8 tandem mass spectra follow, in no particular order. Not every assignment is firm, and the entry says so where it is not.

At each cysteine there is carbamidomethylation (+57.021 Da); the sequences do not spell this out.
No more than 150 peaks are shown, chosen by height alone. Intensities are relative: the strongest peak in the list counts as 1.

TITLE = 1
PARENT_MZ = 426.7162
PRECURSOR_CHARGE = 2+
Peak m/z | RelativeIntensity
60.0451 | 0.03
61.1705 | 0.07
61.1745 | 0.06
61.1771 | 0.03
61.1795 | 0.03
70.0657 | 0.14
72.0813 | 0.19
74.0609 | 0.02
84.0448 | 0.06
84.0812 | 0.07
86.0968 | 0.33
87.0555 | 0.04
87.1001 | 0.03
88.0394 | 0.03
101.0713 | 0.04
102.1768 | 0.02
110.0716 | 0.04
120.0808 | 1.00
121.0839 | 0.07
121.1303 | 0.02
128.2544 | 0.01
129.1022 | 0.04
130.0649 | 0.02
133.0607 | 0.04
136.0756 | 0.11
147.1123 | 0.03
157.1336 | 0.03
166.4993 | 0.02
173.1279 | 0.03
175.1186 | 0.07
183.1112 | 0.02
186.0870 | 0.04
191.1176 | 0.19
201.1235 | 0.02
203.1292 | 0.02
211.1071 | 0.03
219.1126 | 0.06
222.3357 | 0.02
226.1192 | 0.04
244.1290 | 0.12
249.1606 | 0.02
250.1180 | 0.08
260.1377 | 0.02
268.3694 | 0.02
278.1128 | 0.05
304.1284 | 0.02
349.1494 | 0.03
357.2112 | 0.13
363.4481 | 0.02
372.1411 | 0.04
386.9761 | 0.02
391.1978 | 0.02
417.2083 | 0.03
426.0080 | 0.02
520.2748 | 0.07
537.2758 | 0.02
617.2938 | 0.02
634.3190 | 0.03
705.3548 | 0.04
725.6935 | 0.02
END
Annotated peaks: 84.08 Imm-K-NH3, 86.10 Imm-L/I, 87.06 Imm-N, 87.10 Imm-L/I iso1, 120.08 Imm-F, 121.08 Imm-F iso1, 129.10 y1-H2O, 136.08 Imm-Y, 147.11 y1, 183.11 internal ID[Dehydrated]-CO, 186.09 internal AN, 191.12 a2, 211.11 internal ID[Dehydrated], 219.11 b2, 226.12 y2-H2O, 244.13 y2, 250.12 internal NY-CO, 278.11 internal NY, 349.15 internal ANY, 357.21 y3, 391.20 internal NYI, 520.27 y4, 617.29 y5-NH3, 634.32 y5, 705.35 y6
Peptide call: FANYID[Dehydrated]K
Estimated confidence: 0.90

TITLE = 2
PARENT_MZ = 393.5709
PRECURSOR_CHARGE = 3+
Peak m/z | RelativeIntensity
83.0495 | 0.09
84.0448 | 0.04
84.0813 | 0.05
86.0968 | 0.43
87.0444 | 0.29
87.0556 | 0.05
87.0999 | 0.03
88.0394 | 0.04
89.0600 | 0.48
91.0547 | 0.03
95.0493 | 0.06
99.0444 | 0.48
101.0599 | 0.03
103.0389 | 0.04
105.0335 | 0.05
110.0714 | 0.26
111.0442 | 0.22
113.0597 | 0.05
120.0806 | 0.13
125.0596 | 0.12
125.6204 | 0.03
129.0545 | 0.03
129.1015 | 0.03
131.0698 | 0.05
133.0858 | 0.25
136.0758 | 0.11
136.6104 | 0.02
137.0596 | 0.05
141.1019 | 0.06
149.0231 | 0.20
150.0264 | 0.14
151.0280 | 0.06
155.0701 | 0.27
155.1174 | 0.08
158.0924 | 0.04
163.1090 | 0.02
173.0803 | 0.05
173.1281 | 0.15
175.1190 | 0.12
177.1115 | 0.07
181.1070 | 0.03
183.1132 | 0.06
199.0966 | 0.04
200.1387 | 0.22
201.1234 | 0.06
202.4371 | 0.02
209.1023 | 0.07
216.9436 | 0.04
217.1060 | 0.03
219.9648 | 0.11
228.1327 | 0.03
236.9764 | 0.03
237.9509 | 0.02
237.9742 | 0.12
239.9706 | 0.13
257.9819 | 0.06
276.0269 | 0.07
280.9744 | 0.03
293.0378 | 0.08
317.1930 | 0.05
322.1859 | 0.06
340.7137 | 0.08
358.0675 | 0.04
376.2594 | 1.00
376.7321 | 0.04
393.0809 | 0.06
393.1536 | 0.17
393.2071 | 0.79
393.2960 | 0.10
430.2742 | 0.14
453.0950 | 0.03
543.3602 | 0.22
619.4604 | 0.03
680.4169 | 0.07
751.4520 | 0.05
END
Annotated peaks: 86.10 Imm-L/I, 87.06 a1, 87.10 Imm-L/I iso1, 110.07 Imm-H, 158.09 y1-NH3, 175.12 y1, 200.14 a2, 228.13 b2, 317.19 y3, 322.19 internal IAH, 340.71 y6++, 430.27 y4, 543.36 y5, 680.42 y6, 751.45 y7
Peptide call: NISIAHLLAAR
Estimated confidence: 0.95

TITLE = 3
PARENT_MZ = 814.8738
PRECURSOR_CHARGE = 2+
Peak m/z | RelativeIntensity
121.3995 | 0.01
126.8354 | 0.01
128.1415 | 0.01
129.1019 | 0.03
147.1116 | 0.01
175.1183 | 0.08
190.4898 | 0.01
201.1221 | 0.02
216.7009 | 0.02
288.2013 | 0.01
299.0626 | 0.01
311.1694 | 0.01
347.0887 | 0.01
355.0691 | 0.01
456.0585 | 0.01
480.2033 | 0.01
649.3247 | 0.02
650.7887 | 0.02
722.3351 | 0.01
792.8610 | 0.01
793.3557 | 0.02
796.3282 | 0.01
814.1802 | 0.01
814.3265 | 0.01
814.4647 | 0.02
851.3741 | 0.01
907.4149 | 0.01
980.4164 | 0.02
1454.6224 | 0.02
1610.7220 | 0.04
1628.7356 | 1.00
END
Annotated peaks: 175.12 y1, 480.20 b4, 649.32 y5, 722.34 b6, 851.37 b7, 907.41 y7, 980.42 b8, 1454.62 b12, 1628.74 prec
Peptide call: KAEELEEEPFTER + a sodium ion in place of a proton (+21.982 Da) (site open)
Estimated confidence: 0.40

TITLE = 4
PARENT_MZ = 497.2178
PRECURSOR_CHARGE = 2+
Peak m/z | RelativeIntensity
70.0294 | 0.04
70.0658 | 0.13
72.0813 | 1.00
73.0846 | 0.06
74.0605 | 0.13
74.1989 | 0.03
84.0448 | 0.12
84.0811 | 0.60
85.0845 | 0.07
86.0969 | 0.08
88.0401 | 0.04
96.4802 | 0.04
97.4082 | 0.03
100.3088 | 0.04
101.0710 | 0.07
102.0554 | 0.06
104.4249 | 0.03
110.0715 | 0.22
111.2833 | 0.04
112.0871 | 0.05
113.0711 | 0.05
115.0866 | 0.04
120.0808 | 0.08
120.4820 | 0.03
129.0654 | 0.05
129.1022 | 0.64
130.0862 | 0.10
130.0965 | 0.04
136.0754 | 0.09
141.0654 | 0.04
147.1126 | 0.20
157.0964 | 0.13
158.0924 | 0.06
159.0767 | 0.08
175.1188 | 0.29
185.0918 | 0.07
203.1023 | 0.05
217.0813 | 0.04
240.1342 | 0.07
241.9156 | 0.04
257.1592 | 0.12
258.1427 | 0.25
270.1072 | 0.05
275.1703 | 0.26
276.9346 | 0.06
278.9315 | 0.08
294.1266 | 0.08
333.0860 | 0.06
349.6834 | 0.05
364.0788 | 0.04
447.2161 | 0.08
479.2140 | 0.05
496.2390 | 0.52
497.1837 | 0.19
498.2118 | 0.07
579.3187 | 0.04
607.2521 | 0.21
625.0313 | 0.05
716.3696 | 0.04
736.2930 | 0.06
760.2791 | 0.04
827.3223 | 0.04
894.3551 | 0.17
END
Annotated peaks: 72.08 Imm-V, 73.08 Imm-V iso1, 74.06 Imm-T, 84.04 Imm-E-H2O, 84.08 Imm-K-NH3, 85.08 Imm-K-NH3 iso1, 101.07 Imm-Q, 102.06 Imm-E, 129.10 a2, 130.09 y1-NH3, 141.07 internal GT-H2O, 147.11 y1, 157.10 b2, 159.08 internal GT, 240.13 b3-H2O, 257.16 y2-H2O, 258.14 b3, 275.17 y2, 333.09 internal CGN[Deamidated], 447.22 y4, 607.25 y5, 736.29 y6, 894.36 y8
Peptide call: VGTECGN[Deamidated]QK
Estimated confidence: 0.98

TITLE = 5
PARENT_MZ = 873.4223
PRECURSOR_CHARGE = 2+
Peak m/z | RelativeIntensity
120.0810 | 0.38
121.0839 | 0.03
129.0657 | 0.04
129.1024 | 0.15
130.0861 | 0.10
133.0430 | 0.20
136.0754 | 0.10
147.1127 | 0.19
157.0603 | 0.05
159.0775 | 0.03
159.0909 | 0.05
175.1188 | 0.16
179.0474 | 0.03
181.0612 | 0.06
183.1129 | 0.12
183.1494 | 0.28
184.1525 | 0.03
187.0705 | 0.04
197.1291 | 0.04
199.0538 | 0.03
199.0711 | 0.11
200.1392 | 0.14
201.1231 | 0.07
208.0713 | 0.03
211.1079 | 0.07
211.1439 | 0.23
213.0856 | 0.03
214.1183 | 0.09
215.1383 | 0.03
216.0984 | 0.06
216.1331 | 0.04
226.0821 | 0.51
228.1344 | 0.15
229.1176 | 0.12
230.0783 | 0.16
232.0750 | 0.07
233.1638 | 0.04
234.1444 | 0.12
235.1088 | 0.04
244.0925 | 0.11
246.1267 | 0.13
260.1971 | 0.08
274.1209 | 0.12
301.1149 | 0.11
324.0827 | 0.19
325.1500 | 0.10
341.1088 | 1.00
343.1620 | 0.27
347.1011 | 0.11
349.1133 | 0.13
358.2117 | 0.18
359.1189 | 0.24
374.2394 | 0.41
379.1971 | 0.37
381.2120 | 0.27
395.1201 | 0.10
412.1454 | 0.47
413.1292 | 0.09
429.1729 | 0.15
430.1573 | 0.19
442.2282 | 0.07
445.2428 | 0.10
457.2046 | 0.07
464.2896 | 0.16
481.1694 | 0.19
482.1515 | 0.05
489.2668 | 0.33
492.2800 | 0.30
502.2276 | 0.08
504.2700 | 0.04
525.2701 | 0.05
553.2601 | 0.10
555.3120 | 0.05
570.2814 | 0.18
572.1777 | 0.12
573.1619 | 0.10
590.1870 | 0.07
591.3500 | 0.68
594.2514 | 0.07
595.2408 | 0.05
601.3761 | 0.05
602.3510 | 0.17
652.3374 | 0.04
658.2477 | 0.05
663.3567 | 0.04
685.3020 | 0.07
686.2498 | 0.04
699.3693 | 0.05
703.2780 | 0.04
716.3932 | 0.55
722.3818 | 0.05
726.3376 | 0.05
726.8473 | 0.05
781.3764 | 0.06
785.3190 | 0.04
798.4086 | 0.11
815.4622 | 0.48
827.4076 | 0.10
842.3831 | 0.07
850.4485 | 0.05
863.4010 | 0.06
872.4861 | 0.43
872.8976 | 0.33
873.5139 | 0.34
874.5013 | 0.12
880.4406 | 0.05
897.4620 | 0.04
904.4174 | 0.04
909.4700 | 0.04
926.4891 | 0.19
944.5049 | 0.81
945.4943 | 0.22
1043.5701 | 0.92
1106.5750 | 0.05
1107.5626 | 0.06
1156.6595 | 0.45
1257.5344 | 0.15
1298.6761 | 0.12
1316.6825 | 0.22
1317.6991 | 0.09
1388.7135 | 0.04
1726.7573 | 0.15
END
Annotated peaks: 129.10 y1-H2O, 130.09 y1-NH3, 133.04 Imm-C(cam), 147.11 y1, 159.08 internal DA-CO, 187.07 internal DA, 200.14 internal NL-CO, 201.12 internal VE-CO, 211.11 internal VE-H2O, 214.12 internal VN, 216.10 a2, 226.08 b2-H2O, 228.13 internal NL, 229.12 internal VE, 230.08 internal ND, 232.08 internal AC, 244.09 b2, 246.13 internal CL-CO, 260.20 y2, 274.12 internal CL, 301.11 internal NDA, 325.15 internal EVN-H2O, 341.11 b3-H2O, 343.16 internal EVN, 347.10 internal DAC, 359.12 b3, 374.24 y3, 412.15 b4-H2O, 413.13 b4-NH3, 430.16 b4, 442.23 internal VEVN, 457.20 internal NLN[Deamidated]N, 489.27 y4, 572.18 b5-H2O, 573.16 b5-NH3, 590.19 b5, 602.35 y5, 686.25 b6-NH3, 699.37 y6-NH3, 703.28 b6, 716.39 y6, 785.32 b7-NH3, 815.46 y7, 926.49 y8-H2O, 944.50 y8, 1043.57 y9, 1156.66 y10, 1298.68 y11-H2O, 1316.68 y11
Peptide call: ENDACLVEVNLN[Deamidated]NIK
Estimated confidence: 0.98

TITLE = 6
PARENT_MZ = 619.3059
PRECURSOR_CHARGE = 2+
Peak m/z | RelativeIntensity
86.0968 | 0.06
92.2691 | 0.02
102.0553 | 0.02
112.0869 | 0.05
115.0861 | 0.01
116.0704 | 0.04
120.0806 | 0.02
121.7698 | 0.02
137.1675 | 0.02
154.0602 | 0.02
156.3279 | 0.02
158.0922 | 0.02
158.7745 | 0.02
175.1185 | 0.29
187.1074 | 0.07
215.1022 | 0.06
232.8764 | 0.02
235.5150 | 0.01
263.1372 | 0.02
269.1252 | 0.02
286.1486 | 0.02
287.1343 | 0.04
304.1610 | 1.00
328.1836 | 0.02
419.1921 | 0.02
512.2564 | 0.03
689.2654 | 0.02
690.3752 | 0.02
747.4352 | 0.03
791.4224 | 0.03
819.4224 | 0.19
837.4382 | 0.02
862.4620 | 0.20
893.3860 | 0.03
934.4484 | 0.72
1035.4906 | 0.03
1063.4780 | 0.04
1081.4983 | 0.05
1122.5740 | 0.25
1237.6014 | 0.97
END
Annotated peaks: 86.10 Imm-L/I, 102.06 Imm-E, 112.09 Imm-R-NH3, 158.09 y1-NH3, 175.12 y1, 187.11 a2, 215.10 b2, 286.15 y2-H2O, 287.13 y2-NH3, 304.16 y2, 328.18 b3, 419.19 y3, 512.26 y8++, 791.42 a7, 819.42 b7, 934.45 b8, 1122.57 y9, 1237.60 prec
Peptide call: DVLLQVEDER, carrying a sodium ion in place of a proton (+21.982 Da) at an undetermined site
Estimated confidence: 0.90

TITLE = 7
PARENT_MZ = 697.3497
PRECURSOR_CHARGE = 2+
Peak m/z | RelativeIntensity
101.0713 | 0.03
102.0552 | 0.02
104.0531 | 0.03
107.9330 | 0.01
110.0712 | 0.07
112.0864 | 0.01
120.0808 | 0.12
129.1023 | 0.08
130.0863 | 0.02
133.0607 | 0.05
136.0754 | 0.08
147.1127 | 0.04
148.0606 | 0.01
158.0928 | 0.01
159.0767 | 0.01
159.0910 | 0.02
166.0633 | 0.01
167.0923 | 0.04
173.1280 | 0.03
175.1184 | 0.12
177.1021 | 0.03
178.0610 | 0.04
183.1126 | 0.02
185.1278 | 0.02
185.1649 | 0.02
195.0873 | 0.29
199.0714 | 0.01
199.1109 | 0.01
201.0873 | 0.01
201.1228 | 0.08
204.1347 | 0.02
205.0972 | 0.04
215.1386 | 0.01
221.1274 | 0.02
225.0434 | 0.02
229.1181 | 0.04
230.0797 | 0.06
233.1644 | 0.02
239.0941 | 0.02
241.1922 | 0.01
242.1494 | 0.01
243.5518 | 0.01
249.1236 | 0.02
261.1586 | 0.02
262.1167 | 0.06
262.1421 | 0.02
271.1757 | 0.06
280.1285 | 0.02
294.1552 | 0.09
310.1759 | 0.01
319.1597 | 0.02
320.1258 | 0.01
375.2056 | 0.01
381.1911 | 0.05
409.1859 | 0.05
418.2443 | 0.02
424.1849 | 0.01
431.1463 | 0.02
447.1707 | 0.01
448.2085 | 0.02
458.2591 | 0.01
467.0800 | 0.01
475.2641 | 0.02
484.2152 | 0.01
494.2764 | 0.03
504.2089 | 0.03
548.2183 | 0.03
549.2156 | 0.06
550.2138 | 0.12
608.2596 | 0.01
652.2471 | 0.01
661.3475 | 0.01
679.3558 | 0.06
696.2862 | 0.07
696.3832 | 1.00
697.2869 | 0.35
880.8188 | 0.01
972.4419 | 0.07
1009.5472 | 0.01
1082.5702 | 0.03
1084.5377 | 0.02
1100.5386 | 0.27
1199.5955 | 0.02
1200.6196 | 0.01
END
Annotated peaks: 110.07 Imm-H, 129.10 y1-H2O, 130.09 y1-NH3, 136.08 Imm-Y, 147.11 y1, 167.09 a2, 195.09 b2, 294.16 b3, 310.18 y2, 1100.54 y9
Peptide call: GHVPLLAVCDYK with a sodium ion in place of a proton (+21.982 Da); the site is not settled
Estimated confidence: 0.40

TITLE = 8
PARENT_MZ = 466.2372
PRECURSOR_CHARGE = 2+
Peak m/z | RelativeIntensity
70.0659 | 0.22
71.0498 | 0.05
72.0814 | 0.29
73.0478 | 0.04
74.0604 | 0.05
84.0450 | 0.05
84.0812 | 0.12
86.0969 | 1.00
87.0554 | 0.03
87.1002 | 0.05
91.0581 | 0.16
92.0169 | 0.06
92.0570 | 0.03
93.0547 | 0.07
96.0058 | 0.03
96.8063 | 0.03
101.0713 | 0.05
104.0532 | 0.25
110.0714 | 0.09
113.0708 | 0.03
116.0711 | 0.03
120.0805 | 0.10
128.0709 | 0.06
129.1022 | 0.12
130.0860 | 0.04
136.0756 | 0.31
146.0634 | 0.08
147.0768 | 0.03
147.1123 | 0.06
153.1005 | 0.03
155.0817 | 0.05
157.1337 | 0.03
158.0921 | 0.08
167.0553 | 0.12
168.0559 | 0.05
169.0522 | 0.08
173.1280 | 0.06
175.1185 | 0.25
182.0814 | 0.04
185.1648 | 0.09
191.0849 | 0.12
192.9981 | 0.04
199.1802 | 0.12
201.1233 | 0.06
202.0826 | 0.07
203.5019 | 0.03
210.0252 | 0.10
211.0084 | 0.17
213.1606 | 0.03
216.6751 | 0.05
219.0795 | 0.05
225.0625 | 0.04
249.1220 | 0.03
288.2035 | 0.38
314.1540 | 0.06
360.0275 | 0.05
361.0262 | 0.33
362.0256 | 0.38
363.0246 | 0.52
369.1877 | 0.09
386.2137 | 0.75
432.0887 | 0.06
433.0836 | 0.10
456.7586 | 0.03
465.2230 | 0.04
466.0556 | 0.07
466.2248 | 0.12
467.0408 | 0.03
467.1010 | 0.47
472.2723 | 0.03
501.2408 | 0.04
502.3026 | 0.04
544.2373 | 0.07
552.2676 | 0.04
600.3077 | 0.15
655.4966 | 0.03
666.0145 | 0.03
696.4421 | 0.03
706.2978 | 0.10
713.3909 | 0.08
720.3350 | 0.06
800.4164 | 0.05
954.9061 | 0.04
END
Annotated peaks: 70.07 Imm-P, 72.08 Imm-V, 86.10 Imm-L/I, 87.06 Imm-N, 87.10 Imm-L/I iso1, 104.05 Imm-M, 158.09 y1-NH3, 175.12 y1, 191.08 a2, 219.08 b2, 314.15 b3-H2O, 369.19 y3-NH3, 386.21 y3, 501.24 y4, 600.31 y5, 713.39 y6, 800.42 y7
Peptide call: MSIVDPNR
Estimated confidence: 0.99

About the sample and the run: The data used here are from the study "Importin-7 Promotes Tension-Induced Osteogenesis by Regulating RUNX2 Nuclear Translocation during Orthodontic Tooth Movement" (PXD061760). The sample analysed here came from Rattus norvegicus. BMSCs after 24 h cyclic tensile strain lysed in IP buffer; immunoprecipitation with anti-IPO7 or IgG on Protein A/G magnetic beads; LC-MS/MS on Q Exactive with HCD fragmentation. The proteins were cleaved with trypsin. The peptides were measured on Q Exactive. Where isotope peaks gave a fragment's charge, it was converted to its singly charged m/z.